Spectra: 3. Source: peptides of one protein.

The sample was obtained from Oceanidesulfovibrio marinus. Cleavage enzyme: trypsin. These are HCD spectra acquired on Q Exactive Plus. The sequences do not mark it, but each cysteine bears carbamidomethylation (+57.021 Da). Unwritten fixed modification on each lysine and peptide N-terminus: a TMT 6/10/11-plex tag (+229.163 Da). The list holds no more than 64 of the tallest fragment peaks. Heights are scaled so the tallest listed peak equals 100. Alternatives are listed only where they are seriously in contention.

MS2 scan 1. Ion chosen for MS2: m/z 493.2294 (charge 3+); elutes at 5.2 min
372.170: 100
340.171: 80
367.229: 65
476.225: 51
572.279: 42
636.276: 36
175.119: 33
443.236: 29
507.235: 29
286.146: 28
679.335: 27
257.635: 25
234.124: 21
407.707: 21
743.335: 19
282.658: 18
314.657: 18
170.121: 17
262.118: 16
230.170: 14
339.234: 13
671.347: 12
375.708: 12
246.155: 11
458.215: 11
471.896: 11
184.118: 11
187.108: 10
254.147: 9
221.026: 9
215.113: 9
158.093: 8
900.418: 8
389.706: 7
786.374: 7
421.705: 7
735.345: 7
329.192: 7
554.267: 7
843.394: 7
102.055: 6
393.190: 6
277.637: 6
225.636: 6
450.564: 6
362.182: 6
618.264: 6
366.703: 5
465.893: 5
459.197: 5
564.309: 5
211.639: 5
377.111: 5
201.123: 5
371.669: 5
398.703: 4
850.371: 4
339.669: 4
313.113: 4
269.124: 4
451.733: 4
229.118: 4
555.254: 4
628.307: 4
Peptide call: HM[Oxidation]GGDVENM[Oxidation]AR (0.99)
Peak labels:
y1: 175.119
y2: 246.155
y3: 393.190
y4: 507.235
y5: 636.276
y6: 735.345
y7: 850.371
b1: 367.229
b1++: 184.118
b2++: 257.635
b3++: 286.146
b4: 628.307
b4++: 314.657
b5: 743.335
b5++: 372.170
b6++: 421.705
y1-NH3: 158.093
y3-CH4SO: 329.192
y4-CH4SO: 443.236
y5-CH4SO: 572.279
y5-H2O: 618.264
y6-CH4SO: 671.347
y7-CH4SO: 786.374
y8-CH4SO: 843.394
y9-CH4SO: 900.418
b4-CH4SO: 564.309
b5-CH4SO: 679.335
a1: 339.234
p-CH4SO+++: 471.896
internal-VE-CO: 201.123
internal-VE: 229.118
internal-M[Oxidation]GGD: 377.111
imm E: 102.055
cleaved tag: 230.170

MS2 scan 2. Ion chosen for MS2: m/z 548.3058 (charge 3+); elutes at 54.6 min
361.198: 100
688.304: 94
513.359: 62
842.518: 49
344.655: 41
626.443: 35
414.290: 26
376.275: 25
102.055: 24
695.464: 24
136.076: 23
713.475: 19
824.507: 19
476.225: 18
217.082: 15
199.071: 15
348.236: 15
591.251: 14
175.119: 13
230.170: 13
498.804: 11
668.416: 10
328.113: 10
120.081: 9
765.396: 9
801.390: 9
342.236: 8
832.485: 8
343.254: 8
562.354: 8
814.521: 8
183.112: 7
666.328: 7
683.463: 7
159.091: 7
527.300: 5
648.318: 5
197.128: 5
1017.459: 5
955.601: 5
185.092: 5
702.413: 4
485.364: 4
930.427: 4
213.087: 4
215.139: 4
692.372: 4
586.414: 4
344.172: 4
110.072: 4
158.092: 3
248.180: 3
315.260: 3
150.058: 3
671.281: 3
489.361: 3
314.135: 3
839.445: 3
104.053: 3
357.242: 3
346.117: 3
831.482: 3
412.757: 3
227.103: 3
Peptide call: LAVLSELPDDWR (0.99)
Peak labels:
y1: 175.119
y2: 361.198
y3: 476.225
y4: 591.251
y5: 688.304
y5++: 344.655
y6: 801.390
y7: 930.427
y8: 1017.459
b1: 343.254
b2: 414.290
b3: 513.359
b4: 626.443
b5: 713.475
b6: 842.518
b7: 955.601
y1-NH3: 158.092
y2-NH3: 344.172
y5-NH3: 671.281
b5-H2O: 695.464
b6-H2O: 824.507
a1: 315.260
a3: 485.364
a6: 814.521
internal-PD-CO: 185.092
internal-SE-H2O: 199.071
internal-PD: 213.087
internal-SE: 217.082
internal-PDD: 328.113
imm E: 102.055
imm W: 159.091
cleaved tag: 230.170

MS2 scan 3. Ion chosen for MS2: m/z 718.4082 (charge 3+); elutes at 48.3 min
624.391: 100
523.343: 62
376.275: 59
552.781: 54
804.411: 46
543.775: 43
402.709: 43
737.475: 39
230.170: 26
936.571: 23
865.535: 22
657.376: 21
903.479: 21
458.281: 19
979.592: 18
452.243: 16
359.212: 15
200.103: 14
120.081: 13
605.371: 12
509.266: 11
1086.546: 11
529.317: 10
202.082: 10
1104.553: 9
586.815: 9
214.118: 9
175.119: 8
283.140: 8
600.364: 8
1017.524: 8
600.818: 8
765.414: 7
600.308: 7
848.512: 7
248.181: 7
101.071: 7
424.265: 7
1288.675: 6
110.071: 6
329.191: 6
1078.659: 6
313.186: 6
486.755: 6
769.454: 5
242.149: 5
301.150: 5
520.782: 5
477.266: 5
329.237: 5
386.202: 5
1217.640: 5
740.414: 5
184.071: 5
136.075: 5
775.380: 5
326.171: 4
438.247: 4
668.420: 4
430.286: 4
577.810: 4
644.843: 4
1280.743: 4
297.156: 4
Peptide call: VAEAGM[Oxidation]VNSLAQLTFK (0.98)
Peak labels:
y1: 376.275
y2: 523.343
y3: 624.391
y4: 737.475
y5: 865.535
y6: 936.571
b1: 329.237
b3: 529.317
b5: 657.376
b6: 804.411
b7: 903.479
b8: 1017.524
b9: 1104.553
b10: 1217.640
b11: 1288.675
y5-NH3: 848.512
y5-H2O++: 424.265
b6-CH4SO: 740.414
b9-H2O: 1086.546
internal-NS-H2O: 184.071
internal-AQ: 200.103
internal-NS: 202.082
internal-VN: 214.118
internal-QL: 242.149
internal-VNS-H2O: 283.140
internal-VNS: 301.150
internal-LAQ: 313.186
internal-NSLA: 386.202
imm Q: 101.071
imm F: 120.081
cleaved tag: 230.170

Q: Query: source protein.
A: Malto-oligosyltrehalose synthase (treY, A0ABX6NFD4).

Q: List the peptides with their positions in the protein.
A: HMGGDVENMAR (430-440), LAVLSELPDDWR (615-626), VAEAGMVNSLAQLTFK (735-750).

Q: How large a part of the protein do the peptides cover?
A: Of 934 residues, they cover 39 (4%).